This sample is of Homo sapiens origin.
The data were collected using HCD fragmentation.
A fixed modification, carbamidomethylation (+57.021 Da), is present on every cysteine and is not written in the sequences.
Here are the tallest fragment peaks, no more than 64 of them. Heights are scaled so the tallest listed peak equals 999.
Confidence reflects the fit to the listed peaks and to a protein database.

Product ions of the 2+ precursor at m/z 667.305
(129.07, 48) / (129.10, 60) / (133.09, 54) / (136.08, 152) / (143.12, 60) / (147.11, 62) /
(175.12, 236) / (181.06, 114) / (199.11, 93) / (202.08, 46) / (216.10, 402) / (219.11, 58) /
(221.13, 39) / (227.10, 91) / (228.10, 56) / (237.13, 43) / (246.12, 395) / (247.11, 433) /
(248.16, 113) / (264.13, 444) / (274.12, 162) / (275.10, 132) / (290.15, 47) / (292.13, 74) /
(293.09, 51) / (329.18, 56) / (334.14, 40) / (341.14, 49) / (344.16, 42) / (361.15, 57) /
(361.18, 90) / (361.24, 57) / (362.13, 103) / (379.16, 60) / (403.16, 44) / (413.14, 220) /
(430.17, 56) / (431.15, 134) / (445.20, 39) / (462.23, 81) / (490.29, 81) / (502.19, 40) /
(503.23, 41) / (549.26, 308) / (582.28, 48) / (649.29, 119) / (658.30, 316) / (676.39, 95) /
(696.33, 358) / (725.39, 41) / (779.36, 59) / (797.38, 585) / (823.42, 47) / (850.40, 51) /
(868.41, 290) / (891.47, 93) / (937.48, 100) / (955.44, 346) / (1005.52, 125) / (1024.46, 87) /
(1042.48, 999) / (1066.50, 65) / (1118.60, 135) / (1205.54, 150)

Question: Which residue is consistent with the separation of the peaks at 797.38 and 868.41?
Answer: Gap: 71.03 | Match: alanine (A) | Residue mass: 71.04

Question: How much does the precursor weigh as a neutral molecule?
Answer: Computed: 1332.595 Da. Method: (m/z − 1.00728) × 2.

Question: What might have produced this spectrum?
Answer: QYSSATFSTGER
Confidence: secure

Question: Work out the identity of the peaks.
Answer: Y immonium 136.08; y1 175.12; a2 264.13; b2-H2O 274.12; b2-NH3 275.10; b2 292.13; y3-NH3 344.16; b3-H2O 361.15; y3 361.18; b3-NH3 362.13; b3 379.16; y4-NH3 445.20; y4 462.23; y5 549.26; p-H2O++ 658.30; y6 696.33; y7-H2O 779.36; y7 797.38; y8-H2O 850.40; y8 868.41; y9 955.44; y10-H2O 1024.46; y10 1042.48; y11 1205.54

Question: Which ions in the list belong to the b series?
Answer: b2 and b3.

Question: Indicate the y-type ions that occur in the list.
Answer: y1, y3, y4, y5, y6, y7, y8, y9, y10 and y11.